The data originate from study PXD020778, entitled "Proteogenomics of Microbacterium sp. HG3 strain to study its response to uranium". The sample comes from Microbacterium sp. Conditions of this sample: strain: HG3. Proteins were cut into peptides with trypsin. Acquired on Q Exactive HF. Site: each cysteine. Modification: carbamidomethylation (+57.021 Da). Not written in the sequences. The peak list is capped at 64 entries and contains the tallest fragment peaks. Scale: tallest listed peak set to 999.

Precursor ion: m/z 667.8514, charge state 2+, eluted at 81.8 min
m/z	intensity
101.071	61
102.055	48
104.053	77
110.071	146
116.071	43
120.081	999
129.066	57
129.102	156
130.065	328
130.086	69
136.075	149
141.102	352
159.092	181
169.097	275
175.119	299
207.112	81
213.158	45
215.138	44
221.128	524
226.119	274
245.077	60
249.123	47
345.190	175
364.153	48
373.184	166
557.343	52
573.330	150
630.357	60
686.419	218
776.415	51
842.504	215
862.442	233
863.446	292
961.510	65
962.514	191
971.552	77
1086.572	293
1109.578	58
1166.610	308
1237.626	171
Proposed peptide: TFDEGVIGLVQ(deam)R
Probability: 0.95
Monoisotopic mass: 1333.6878 Da
Error: +0.3 ppm
Matched intensity: 42%
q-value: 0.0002
Fragment annotation: 102.06 [imm(E)] | 120.08 [imm(F)] | 175.12 [y1] | 213.16 [internal VI] | 221.13 [a2] | 245.08 [internal DE] | 249.12 [b2] | 364.15 [b3] | 573.33 [y5] | 686.42 [y6] | 842.50 [y8] | 971.55 [y9] | 1086.57 [y10]